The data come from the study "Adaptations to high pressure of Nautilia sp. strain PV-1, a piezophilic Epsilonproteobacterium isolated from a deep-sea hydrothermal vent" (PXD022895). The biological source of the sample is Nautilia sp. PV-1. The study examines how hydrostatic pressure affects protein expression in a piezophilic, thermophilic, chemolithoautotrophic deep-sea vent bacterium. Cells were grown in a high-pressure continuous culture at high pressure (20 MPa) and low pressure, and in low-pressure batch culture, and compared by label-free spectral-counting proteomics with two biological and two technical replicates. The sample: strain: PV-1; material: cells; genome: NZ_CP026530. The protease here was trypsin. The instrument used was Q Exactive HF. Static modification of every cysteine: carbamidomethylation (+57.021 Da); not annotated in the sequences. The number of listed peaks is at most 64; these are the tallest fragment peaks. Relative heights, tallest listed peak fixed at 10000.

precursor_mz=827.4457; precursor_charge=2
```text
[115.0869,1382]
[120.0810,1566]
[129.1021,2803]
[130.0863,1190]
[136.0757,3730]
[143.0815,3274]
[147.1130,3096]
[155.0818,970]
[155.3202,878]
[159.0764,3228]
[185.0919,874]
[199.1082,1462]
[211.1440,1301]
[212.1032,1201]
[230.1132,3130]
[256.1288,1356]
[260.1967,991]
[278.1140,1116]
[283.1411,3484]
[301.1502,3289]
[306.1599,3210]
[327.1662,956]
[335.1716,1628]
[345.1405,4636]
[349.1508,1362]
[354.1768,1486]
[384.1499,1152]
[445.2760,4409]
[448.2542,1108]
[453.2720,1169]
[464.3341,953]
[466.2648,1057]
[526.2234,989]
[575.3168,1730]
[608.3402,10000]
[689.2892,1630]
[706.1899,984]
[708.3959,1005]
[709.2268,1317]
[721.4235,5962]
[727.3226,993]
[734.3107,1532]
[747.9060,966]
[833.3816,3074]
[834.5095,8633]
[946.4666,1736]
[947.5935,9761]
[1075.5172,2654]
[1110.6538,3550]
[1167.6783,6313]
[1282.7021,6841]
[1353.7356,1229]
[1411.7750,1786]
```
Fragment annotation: a2 = 115.0869 | y1-18 = 129.1021 | y1-17 = 130.0863 | Imm-Y = 136.0757 | b2 = 143.0815 | y1 = 147.1130 | internal-TG = 159.0764 | internal-ATG-18 = 212.1032 | internal-ATG = 230.1132 | y2 = 260.1967 | internal-YN = 278.1140 | b4-18 = 283.1411 | b4 = 301.1502 | internal-TGAD = 345.1405 | internal-YNA = 349.1508 | b5-18 = 354.1768 | y4 = 445.2760 | b7-18 = 526.2234 | y5 = 608.3402 | b8-18 = 689.2892 | y6 = 721.4235 | y7 = 834.5095 | y8 = 947.5935 | y9 = 1110.6538 | y10 = 1167.6783 | y11 = 1282.7021 | y12 = 1353.7356
Sequence: AATGADGYLLIYNAIK, 0.99
Modifications: none; Calculated mass: 1652.8774 Da; Matched intensity: 73%; Bond coverage: 12 of 15; From protein: High affinity branched-chain amino acid ABC transporter, periplasmic amino acid-binding protein (NAMH_0078, B9L7B1); Location: 298-313; Observed mass: 1652.877 Da; Specificity: one end was not made by the enzyme; Stretches of unproven order: T3-G4, N13-A14